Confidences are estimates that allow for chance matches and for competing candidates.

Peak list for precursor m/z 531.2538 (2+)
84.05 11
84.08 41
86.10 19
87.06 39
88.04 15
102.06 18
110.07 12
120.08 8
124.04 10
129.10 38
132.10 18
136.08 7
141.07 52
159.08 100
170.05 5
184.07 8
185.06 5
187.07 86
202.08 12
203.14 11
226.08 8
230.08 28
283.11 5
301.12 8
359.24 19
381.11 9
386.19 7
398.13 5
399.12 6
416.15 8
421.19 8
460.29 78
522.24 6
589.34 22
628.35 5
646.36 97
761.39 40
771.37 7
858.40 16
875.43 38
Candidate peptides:
- GENDGETRAL (99%)
Modifications: none | Error: +13.7 ppm | Bond coverage: 8 of 9 | Taxon: Homo sapiens | Stretches of unproven order: G1-E2
What each peak is: 84.05 -> imm E-H2O; 86.10 -> imm L/I; 87.06 -> imm N; 88.04 -> imm D; 102.06 -> imm E; 132.10 -> y1; 159.08 -> a2; 187.07 -> b2; 202.08 -> internal ND-CO; 203.14 -> y2; 230.08 -> internal ND; 283.11 -> b3-H2O; 301.12 -> b3; 359.24 -> y3; 398.13 -> b4-H2O; 399.12 -> b4-NH3; 416.15 -> b4; 460.29 -> y4; 522.24 -> prec-H2O 2+; 589.34 -> y5; 628.35 -> y6-H2O; 646.36 -> y6; 761.39 -> y7; 858.40 -> y8-NH3; 875.43 -> y8

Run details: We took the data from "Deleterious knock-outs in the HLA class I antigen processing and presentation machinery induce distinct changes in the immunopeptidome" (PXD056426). Sample from Homo sapiens. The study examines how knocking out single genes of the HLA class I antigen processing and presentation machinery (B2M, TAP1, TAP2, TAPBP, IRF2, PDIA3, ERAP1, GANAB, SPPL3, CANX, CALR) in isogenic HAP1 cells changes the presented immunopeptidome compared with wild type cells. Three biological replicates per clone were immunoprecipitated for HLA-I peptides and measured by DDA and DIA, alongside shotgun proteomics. Peptides analyzed as is, no protease digest. MS2 spectra: HCD, acquired on Q Exactive HF.